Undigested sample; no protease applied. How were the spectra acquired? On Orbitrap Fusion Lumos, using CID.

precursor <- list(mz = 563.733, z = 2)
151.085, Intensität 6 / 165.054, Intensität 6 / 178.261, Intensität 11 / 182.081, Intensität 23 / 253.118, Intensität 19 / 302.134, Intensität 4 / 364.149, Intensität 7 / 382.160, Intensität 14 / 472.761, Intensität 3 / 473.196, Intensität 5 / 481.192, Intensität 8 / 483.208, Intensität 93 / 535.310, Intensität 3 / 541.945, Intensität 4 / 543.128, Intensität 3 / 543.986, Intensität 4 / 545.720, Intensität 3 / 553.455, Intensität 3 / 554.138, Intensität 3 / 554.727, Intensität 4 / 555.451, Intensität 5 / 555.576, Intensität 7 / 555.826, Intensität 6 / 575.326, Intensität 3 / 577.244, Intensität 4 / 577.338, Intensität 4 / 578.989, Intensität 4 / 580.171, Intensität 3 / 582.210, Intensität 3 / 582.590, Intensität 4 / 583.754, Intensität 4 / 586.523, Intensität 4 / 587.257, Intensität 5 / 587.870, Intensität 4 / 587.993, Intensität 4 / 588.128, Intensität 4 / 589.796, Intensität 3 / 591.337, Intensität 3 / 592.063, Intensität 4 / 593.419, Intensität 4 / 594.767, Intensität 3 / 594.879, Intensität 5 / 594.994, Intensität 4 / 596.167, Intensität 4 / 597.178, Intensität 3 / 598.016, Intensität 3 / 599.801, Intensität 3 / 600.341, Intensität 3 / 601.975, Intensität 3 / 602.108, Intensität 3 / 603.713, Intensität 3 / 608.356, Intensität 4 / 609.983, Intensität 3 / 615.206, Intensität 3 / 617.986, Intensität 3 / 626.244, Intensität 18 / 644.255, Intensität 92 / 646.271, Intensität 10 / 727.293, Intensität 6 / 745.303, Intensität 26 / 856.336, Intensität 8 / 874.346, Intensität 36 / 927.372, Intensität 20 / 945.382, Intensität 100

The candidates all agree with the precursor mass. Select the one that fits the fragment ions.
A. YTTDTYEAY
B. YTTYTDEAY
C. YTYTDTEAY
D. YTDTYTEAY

D; YTDTYTEAY. b and y ions with a match: 8 for A, 6 for B, 8 for C and 10 for D.

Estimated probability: 99%
Matched peaks: 182.081 = y1 | 253.118 = y2 | 302.134 = int. TEA | 364.149 = y3-H2O | 382.160 = y3 | 481.192 = b4 | 483.208 = y4 | 554.727 = parent-H2O^2 | 626.244 = b5-H2O | 644.255 = b5 | 646.271 = y5 | 727.293 = b6-H2O | 745.303 = b6 | 856.336 = b7-H2O | 874.346 = b7 | 927.372 = b8-H2O | 945.382 = b8